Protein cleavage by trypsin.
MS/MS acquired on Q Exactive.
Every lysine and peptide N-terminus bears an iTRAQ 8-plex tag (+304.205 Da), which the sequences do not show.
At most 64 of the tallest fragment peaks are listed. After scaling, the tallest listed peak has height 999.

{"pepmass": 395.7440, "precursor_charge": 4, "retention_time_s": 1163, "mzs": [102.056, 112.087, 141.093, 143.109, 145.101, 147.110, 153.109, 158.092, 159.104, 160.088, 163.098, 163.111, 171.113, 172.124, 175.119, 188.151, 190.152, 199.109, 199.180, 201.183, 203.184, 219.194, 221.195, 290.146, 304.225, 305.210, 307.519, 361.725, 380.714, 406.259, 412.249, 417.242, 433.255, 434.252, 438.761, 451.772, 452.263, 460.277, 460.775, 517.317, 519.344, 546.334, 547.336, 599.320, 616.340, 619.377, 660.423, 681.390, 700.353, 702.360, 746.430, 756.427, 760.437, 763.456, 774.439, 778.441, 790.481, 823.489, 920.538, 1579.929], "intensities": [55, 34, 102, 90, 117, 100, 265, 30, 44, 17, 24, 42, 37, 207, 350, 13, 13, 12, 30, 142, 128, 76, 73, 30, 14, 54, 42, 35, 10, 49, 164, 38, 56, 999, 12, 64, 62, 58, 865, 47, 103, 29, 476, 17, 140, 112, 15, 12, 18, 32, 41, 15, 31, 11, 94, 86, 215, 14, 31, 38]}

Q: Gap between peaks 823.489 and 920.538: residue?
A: The observed gap, 97.049, agrees with the residue mass of proline (P), 97.053.

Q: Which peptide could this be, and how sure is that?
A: {"ELLPTKDR": "99%"}

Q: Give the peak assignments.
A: 102.056 (E immonium), 112.087 (R-NH3 immonium), 158.092 (y1-NH3+), 171.113 (int(PT-CO)), 175.119 (y1+), 199.109 (int(PT)), 290.146 (y2+), 305.210 (cleaved tag), 307.519 (y5+++), 361.725 (y3++), 406.259 (a1+), 412.249 (y4++), 434.252 (b1+), 451.772 (y5-H2O++), 452.263 (y5-NH3++), 460.775 (y5++), 517.317 (y6++), 519.344 (a2+), 547.336 (b2+), 660.423 (b3+), 746.430 (int(PTKD)), 790.481 (precursor++), 823.489 (y4+), 920.538 (y5+)

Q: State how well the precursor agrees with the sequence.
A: Theoretical m/z 395.7461; mass error -5.4 ppm.

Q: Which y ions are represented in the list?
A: y1, y2, y3, y4, y5 and y6.